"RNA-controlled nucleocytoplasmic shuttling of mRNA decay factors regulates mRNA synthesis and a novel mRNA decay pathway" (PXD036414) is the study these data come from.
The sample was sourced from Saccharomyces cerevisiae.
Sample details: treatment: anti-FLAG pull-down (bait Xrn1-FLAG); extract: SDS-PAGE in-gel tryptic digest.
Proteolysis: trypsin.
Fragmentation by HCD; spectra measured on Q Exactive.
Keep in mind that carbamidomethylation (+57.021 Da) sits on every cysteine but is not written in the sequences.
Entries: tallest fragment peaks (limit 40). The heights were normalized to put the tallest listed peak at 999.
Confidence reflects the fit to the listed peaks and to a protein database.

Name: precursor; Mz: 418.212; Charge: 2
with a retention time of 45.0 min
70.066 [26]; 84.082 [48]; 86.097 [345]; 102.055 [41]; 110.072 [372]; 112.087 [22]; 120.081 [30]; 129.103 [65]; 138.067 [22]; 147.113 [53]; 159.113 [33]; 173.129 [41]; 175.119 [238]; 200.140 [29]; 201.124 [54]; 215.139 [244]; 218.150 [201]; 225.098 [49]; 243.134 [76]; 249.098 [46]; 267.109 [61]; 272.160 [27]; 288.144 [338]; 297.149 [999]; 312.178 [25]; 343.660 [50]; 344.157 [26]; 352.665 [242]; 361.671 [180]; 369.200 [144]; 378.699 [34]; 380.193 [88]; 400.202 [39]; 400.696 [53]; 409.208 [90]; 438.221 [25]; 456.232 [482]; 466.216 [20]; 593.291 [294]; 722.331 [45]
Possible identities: {"LEHSGHR": "near certain, 99%"}
Intensity explained: 84% | Backbone bonds with an ion: 6 of 6 | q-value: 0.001 | Organism: Saccharomyces cerevisiae | Termini: one end was not made by the enzyme
Marked peaks: 175.119 = y1 | 312.178 = y2 | 369.200 = y3 | 456.232 = y4 | 593.291 = y5 | 297.149 = y5²⁺ | 722.331 = y6 | 361.671 = y6²⁺ | 243.134 = b2 | 380.193 = b3 | 438.221 = y4-H2O | 288.144 = y5-H2O²⁺ | 352.665 = y6-H2O²⁺ | 215.139 = a2 | 409.208 = parent-H2O²⁺ | 225.098 = int. HS | 249.098 = int. EH-H2O | 267.109 = int. EH | 86.097 = imm L/I | 102.055 = imm E | 110.072 = imm H | 112.087 = imm R-NH3